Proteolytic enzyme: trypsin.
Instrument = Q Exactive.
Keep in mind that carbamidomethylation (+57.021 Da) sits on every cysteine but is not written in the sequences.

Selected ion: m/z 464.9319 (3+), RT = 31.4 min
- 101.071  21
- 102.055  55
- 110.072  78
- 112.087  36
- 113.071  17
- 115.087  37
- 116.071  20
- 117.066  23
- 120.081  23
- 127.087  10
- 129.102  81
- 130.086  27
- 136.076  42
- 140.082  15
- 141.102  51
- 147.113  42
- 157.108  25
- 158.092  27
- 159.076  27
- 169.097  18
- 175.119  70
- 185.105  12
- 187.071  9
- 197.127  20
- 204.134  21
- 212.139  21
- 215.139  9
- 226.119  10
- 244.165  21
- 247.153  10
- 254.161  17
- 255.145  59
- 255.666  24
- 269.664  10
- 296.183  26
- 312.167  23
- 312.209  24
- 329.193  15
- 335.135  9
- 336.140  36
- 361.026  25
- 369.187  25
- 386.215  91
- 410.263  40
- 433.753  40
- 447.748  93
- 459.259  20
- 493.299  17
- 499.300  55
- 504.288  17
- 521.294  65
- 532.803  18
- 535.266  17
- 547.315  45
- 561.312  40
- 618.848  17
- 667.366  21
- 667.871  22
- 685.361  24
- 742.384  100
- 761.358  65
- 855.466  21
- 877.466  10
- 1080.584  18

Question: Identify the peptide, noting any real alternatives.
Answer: RRPQIGGELGGPR, high, 99%

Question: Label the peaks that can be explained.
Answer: 742.384 y8, 447.748 b8^2, 386.215 y4, 175.119 y1, 521.294 b4-NH3, 255.145 y2-NH3, 499.300 y5, 102.055 E immonium, 410.263 b3, 561.312 b11^2, 112.087 R-NH3 immonium, 158.092 y1-NH3, 159.076 int(GE-CO), 296.183 b2-NH3, 157.108 b2^2, 369.187 y4-NH3, 685.361 y7, 312.167 y3-NH3, 101.071 Q immonium, 855.466 y9, 459.259 parent-NH3^3, 1080.584 y11, 532.803 b10^2, 504.288 b9^2, 618.848 y12^2, 254.161 y2-H2O, 329.193 y3, 269.664 b4^2, 226.119 int(PQ), 877.466 b8-NH3, 187.071 int(GE)

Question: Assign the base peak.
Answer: It is y8 at m/z 742.384: the last 8 residues (GGELGGPR), charge 1+.

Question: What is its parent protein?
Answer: Sodium/calcium exchanger 2 (Slc8a2, Q8K596), residues 877 to 889 (not unique: other genes encoding it, 1).

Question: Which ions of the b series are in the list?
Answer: b2, b3, b4, b8, b9, b10 and b11.